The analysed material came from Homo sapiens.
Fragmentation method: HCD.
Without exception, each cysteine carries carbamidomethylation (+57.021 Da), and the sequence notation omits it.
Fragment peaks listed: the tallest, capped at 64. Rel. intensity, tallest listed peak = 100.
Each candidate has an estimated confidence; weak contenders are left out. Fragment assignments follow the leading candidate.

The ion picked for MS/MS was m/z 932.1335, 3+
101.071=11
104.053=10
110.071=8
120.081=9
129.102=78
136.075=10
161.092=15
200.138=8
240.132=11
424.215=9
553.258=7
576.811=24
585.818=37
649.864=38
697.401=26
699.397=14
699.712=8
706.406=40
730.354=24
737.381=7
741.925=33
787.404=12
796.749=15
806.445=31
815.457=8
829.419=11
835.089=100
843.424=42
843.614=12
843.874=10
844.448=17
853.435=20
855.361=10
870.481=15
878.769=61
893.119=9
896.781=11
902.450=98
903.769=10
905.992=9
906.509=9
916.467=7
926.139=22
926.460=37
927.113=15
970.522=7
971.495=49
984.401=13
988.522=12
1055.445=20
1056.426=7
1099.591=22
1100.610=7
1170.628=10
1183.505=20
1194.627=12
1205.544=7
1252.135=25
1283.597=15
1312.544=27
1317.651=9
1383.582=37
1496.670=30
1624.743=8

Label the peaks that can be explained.
161.092: y2; 855.361: y7; 984.401: y8; 1055.445: y9; 1183.505: y10; 1312.544: y11; 1383.582: y12; 1496.670: y13; 730.354: b6; 971.495: b8; 1099.591: b9; 1170.628: b10; 585.818: b10++; 649.864: b11++; 706.406: b12++; 741.925: b13++; 806.445: b14++; 870.481: b15++; 905.992: b16++; 970.522: b17++; 1194.627: b20++; 1252.135: b21++; 1317.651: b22++; 576.811: b10-H2O++; 697.401: b12-H2O++; 926.460: parent-NH3+++; 200.138: int(KA); 101.071: imm. Q; 104.053: imm. M; 136.075: imm. Y

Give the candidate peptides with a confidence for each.
[+42.0106]-MERASLIQKAKLAEQAERYEDMAA (0.99)